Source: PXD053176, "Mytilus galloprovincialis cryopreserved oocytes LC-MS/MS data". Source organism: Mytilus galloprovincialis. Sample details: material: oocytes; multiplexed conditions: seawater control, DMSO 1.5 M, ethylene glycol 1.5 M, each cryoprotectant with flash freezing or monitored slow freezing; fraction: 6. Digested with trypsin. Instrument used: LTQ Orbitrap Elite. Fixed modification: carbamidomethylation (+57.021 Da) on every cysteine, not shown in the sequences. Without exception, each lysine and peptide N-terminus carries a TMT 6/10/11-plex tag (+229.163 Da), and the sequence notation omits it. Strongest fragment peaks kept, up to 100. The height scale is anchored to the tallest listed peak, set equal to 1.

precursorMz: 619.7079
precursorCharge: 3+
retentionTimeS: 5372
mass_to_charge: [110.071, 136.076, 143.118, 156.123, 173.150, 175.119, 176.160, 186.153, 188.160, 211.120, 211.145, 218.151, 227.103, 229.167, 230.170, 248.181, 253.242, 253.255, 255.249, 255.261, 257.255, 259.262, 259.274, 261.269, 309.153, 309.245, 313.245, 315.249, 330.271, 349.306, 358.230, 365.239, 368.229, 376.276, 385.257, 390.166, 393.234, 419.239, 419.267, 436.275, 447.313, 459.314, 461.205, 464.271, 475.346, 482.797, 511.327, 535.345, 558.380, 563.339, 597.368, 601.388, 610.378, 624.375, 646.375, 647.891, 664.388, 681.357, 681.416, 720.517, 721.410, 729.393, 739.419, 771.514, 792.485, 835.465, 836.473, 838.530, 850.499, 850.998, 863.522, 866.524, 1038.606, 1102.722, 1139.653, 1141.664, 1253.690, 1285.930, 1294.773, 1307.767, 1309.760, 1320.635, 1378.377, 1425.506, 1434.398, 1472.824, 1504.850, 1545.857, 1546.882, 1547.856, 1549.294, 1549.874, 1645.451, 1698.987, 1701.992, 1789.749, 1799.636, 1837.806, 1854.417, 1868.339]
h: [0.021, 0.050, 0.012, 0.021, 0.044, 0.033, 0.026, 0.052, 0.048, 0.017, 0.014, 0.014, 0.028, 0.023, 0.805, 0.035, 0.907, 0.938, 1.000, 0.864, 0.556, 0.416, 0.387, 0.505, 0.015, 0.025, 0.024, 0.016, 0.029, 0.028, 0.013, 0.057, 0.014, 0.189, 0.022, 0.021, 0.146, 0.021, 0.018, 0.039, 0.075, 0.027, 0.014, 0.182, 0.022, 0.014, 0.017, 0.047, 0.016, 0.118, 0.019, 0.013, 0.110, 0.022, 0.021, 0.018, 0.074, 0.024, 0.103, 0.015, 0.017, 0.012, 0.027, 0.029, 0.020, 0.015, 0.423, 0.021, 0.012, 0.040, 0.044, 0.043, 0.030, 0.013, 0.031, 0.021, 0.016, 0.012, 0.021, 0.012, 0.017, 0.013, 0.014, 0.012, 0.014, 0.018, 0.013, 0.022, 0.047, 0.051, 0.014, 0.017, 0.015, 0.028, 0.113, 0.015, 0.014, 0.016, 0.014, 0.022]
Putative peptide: YAVTKPEYAK (99%)
PTMs: only the fixed ones | Elemental formula: C79[13C]12H144N15[15N]3O22 | Calculated monoisotopic mass: 1856.1016 Da | Cleavages seen: 9 of 9 | Residues whose order the peaks leave open: none
Fragment ions:
376.28: y1
447.31: y2
610.38: y3
739.42: y4
836.47: y5
597.37: y6²⁺
1294.77: y7
647.89: y7²⁺
393.23: b1
464.27: b2
563.34: b3
664.39: b4
511.33: b5²⁺
624.38: b7²⁺
721.41: y4-H2O
646.38: b4-H2O
365.24: a1
436.28: a2
535.35: a3
136.08: imm Y
230.17: whole tag